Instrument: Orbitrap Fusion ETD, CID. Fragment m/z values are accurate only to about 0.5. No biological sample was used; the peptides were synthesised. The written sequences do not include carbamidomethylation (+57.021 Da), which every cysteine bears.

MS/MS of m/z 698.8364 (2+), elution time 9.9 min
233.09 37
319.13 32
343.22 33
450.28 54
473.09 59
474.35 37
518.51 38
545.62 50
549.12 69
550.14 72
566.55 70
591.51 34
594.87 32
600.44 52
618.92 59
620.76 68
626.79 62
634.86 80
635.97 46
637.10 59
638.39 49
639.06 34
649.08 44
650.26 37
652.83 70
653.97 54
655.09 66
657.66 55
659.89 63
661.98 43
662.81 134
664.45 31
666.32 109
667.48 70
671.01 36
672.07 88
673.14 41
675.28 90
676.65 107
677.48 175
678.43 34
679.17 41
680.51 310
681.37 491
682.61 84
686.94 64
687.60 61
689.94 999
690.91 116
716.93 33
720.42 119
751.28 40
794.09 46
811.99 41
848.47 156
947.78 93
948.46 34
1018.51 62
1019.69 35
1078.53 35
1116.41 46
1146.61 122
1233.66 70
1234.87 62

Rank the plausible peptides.
- (+26.02)-HSQAVQGQSEGSR | 85%
- other | 15%

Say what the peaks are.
{"b(2)-H2O": 233.09, "y(3)": 319.13, "b(4)": 450.28, "y(9)^2+": 474.35, "b(6)": 677.48, "b(6) iso1": 678.43, "prec-H2O^2+": 689.94, "y(7)": 720.42, "y(8)": 848.47, "y(10)": 1018.51, "y(10) iso1": 1019.69, "b(10)": 1078.53, "y(11)": 1146.61, "y(12)": 1233.66}

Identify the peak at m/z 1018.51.
Ion: y(10). m/z: 1018.51. Corresponds to the last 10 residues (AVQGQSEGSR), charge 1+.

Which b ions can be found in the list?
b4, b6 and b10.